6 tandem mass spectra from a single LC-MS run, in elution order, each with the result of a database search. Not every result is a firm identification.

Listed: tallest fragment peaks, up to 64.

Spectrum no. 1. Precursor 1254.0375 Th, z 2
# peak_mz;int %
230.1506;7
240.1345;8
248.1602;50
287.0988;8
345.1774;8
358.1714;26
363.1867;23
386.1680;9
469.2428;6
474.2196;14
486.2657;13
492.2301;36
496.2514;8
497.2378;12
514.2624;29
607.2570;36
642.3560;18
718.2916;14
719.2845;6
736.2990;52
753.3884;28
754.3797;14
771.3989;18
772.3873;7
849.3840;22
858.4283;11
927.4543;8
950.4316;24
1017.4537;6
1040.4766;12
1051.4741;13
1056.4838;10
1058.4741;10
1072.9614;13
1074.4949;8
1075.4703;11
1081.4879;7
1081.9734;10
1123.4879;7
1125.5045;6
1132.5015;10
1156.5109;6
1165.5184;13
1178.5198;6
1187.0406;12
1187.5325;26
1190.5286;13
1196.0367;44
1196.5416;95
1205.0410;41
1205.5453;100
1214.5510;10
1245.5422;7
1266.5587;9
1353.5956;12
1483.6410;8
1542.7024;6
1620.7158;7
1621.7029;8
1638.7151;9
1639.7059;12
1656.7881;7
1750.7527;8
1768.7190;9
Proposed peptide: KNDGVKESS(+79.97)ESTNTTIEDEDTK (strong) / KNDGVKESSES(+79.97)TNTTIEDEDTK (very weak)
Protein: Calcium/calmodulin-dependent protein kinase type II subunit alpha (Camk2a, P11798)
Location: 323-344
Peaks accounted for (best match): 248.1602 -> y2, 363.1867 -> y3, 492.2301 -> y4, 607.2570 -> y5, 736.2990 -> y6, 849.3840 -> y7, 950.4316 -> y8, 1051.4741 -> y9, 1165.5184 -> y10, 1266.5587 -> y11, 1353.5956 -> y12, 358.1714 -> b3, 514.2624 -> b5, 642.3560 -> b6, 771.3989 -> b7, 858.4283 -> b8, 230.1506 -> y2-H2O, 345.1774 -> y3-H2O, 474.2196 -> y4-H2O, 718.2916 -> y6-H2O, 496.2514 -> b5-H2O, 497.2378 -> b5-NH3, 753.3884 -> b7-H2O, 754.3797 -> b7-NH3, 927.4543 -> b9-H3PO4, 486.2657 -> a5, 1205.0410 -> prec-H3PO4²⁺, 287.0988 -> internal NDG, 386.1680 -> internal NDGV, 1205.5453 -> prec-H3PO4²⁺ iso1

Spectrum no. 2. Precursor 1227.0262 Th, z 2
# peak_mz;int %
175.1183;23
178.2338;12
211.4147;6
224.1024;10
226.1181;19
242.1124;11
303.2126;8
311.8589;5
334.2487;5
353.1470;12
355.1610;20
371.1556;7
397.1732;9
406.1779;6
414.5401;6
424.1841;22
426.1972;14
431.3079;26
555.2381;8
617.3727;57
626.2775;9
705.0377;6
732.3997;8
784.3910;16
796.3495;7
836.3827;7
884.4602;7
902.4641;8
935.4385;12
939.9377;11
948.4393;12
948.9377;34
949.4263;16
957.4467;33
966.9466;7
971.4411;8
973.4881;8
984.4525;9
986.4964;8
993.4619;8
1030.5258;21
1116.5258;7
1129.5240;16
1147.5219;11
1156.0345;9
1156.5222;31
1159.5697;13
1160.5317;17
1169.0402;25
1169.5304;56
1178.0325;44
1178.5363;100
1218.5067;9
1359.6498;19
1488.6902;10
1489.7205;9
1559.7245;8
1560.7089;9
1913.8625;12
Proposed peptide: GPSEAPQEAEAEEGATS(+79.97)DGEKKR (moderate) / GPSEAPQEAEAEEGAT(+79.97)SDGEKKR (very weak)
Protein: A-kinase anchor protein 12 (Akap12, Q9WTQ5)
Location: 568-590
Peaks accounted for (best match): 175.1183 -> y1, 303.2126 -> y2, 431.3079 -> y3, 617.3727 -> y5, 732.3997 -> y6, 242.1124 -> b3, 371.1556 -> b4, 796.3495 -> b8, 902.4641 -> y8-H3PO4, 1030.5258 -> y10-H3PO4, 1159.5697 -> y11-H3PO4, 1359.6498 -> y13-H3PO4, 1488.6902 -> y14-H3PO4, 1559.7245 -> y15-H3PO4, 1913.8625 -> y18-H3PO4, 957.4467 -> y18-H3PO4²⁺, 224.1024 -> b3-H2O, 353.1470 -> b4-H2O, 424.1841 -> b5-H2O, 1178.0325 -> prec-H3PO4²⁺, 1218.5067 -> prec-NH3²⁺, 355.1610 -> internal PQE, 426.1972 -> internal EAPQ, 555.2381 -> internal PQEAE, 626.2775 -> internal PQEAEA, 1178.5363 -> prec-H3PO4²⁺ iso1

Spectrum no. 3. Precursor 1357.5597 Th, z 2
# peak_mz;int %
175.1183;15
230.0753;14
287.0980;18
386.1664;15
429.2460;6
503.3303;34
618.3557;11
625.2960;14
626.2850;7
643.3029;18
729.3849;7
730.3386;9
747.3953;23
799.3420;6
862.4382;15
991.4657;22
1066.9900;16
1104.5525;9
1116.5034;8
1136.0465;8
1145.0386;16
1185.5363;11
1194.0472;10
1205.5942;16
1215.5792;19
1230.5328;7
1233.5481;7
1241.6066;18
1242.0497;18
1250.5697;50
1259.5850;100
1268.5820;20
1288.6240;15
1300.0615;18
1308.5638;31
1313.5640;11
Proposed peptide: NDGVKESS(+79.97)ES(+79.97)TNTTIEDEDTKVR (very weak) / NDGVKESS(+79.97)ESTNT(+79.97)TIEDEDTKVR (very weak) / NDGVKESS(+79.97)EST(+79.97)NTTIEDEDTKVR (very weak) / NDGVKESSES(+79.97)TNT(+79.97)TIEDEDTKVR (very weak)
Peaks accounted for (best match): 175.1183 -> y1, 503.3303 -> y4, 618.3557 -> y5, 747.3953 -> y6, 991.4657 -> y8, 1104.5525 -> y9, 1205.5942 -> y10, 230.0753 -> b2, 287.0980 -> b3, 386.1664 -> b4, 643.3029 -> b6, 730.3386 -> b7, 729.3849 -> y6-H2O, 1288.6240 -> y11-H2O, 625.2960 -> b6-H2O, 626.2850 -> b6-NH3, 1308.5638 -> prec-H3PO4²⁺

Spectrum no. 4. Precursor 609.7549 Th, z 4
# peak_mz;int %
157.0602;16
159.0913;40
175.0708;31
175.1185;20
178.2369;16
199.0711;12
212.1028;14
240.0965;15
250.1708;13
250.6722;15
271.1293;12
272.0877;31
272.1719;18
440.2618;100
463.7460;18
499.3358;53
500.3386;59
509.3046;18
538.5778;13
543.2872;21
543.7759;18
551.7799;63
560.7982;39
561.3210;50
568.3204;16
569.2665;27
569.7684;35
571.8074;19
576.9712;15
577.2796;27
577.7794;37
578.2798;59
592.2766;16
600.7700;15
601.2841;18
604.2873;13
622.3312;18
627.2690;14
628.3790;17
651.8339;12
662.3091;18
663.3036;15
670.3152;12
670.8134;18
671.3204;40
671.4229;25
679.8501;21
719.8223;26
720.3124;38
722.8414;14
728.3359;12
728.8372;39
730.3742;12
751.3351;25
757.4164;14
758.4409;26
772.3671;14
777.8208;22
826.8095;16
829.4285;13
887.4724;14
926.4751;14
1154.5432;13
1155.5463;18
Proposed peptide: (+42.01)-ADGDS(+79.97)GSERGGGGGGGGGPGGFQPAPR (weak) / (+42.01)-ADGDSGS(+79.97)ERGGGGGGGGGPGGFQPAPR (very weak)
Protein: Transcriptional regulator protein Pur-beta (Purb, O35295)
Location: 2-28
Peaks accounted for (best match): 175.1185 -> y1, 272.1719 -> y2, 440.2618 -> y4, 568.3204 -> y5, 829.4285 -> y8, 926.4751 -> y9, 463.7460 -> y9²⁺

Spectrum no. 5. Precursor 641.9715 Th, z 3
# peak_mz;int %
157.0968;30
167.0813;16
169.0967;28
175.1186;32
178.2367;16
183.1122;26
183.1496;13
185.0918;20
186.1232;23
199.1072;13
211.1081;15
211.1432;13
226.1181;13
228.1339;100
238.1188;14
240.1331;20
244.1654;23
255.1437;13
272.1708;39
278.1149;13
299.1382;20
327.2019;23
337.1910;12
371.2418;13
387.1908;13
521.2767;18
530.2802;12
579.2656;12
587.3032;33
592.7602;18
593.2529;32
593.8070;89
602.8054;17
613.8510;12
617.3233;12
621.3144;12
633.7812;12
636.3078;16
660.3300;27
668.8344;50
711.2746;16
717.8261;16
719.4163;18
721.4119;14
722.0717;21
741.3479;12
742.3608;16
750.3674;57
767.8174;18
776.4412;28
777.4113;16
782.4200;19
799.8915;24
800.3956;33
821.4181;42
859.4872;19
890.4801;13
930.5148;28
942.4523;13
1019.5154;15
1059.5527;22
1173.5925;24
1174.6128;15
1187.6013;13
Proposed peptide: INVYYNEAT(+79.97)GGKYVPR (very strong)
Protein: Tubulin beta-4B chain (Tubb4b, P68372)
Location: 47-62
Peaks accounted for: 175.1186 -> y1, 272.1708 -> y2, 371.2418 -> y3, 186.1232 -> y3²⁺, 719.4163 -> y6, 776.4412 -> y7, 579.2656 -> y10²⁺, 717.8261 -> y12²⁺, 228.1339 -> b2, 327.2019 -> b3, 255.1437 -> y2-NH3, 930.5148 -> y9-H3PO4, 1059.5527 -> y10-H3PO4, 530.2802 -> y10-H3PO4²⁺, 1173.5925 -> y11-H3PO4, 587.3032 -> y11-H3PO4²⁺, 668.8344 -> y12-H3PO4²⁺, 750.3674 -> y13-H3PO4²⁺, 799.8915 -> y14-H3PO4²⁺, 211.1081 -> b2-NH3, 278.1149 -> internal YN, 800.3956 -> y14-H3PO4²⁺ iso1

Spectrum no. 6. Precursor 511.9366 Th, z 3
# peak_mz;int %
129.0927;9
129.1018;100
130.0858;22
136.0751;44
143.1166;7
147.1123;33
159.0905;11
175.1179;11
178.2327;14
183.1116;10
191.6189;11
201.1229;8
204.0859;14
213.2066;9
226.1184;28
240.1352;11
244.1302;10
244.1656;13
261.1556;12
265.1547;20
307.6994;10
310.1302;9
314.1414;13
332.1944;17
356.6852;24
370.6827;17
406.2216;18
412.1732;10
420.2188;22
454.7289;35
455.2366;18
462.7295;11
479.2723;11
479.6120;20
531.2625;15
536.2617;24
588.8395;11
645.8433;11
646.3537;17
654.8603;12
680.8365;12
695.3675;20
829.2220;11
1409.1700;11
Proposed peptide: RRS(+79.97)FLVSYIANK (very strong)
Protein: Glutamine--tRNA ligase (Qars1, Q8BML9)
Location: 68-79
Peaks accounted for: 147.1123 -> y1, 261.1556 -> y2, 332.1944 -> y3, 695.3675 -> y6, 314.1414 -> b4²⁺, 370.6827 -> b5²⁺, 420.2188 -> b6²⁺, 129.1018 -> y1-H2O, 130.0858 -> y1-NH3, 244.1302 -> y2-NH3, 680.8365 -> y11-NH3²⁺, 191.6189 -> b3-H3PO4²⁺, 265.1547 -> b4-H3PO4²⁺, 454.7289 -> b7-H2O²⁺, 536.2617 -> b8-H2O²⁺, 479.2723 -> prec-H3PO4³⁺, 136.0751 -> imm. Y

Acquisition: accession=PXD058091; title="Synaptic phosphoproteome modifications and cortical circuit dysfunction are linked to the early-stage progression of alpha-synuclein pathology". The sample was obtained from Mus musculus. Sample conditions: strain: C57; material: sensorimotor cortex homogenate; treatment: alpha-synuclein preformed fibrils; time: 3 months post-injection; extract: phosphopeptide enrichment (PolyMAC). Proteolysis: trypsin. Precursors were fragmented using HCD; instrument: Orbitrap Fusion Lumos.